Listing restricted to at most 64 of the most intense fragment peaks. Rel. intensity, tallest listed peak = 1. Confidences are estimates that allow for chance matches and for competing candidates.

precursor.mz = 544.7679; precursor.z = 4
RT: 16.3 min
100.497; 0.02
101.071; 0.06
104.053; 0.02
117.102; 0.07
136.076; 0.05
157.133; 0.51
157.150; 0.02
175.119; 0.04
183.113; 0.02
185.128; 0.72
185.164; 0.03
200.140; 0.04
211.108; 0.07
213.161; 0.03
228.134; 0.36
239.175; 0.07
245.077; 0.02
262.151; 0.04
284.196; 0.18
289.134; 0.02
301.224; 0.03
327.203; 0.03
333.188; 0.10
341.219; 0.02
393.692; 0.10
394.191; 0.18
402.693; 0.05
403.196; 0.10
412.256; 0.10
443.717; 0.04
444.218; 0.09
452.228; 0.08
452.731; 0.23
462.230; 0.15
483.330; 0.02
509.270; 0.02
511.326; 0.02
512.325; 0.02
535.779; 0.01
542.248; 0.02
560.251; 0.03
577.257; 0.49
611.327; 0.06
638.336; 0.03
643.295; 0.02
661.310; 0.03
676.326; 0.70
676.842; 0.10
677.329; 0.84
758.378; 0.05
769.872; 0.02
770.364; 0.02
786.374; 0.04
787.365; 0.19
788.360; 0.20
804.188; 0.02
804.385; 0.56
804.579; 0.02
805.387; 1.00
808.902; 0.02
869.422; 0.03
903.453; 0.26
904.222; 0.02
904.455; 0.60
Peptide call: RGGVCSTYMADRLQPGHTAR
Confidence: high
PTMs: none | Monoisotopic mass: 2175.0426 Da | Intensity explained: 6% | Bonds covered: 6 of 19 | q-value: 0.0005 | Organism: Akkermansia muciniphila | Observed mass: 2175.042 Da | Order not fixed by the main ion series: R1-S6, A10-Q14, P15-A19
Ion assignments:
* 101.071 = imm Q
* 104.053 = imm M
* 136.076 = imm Y
* 175.119 = y1
* 542.248 = b6-H2O
* 611.327 = y11(2+)
* 638.336 = y6
* 643.295 = b7-H2O
* 661.310 = b7
* 676.842 = y12(2+)
* 758.378 = y13(2+)
* 769.872 = b14(2+)
* 808.902 = y14(2+)
Probable co-eluting peptide: ALVQVDEASR, charge 2, m/z 544.29; its peaks: b2 185.128, y2 262.151, b3 284.196, y3 333.188, b4 412.256, y4 462.230, b5 511.326, y5 577.257, y6 676.326, y7 804.385, y8 903.453

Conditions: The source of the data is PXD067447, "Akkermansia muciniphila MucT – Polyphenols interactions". The sample was sourced from Akkermansia muciniphila ATCC BAA-835. Conditions of this sample: strain: MucT (ATCC BAA-835); material: cells; medium: basal medium; treatment: vehicle control; time: 21 h. The protease used was trypsin. Fragmentation by HCD; spectra measured on Orbitrap Exploris 480.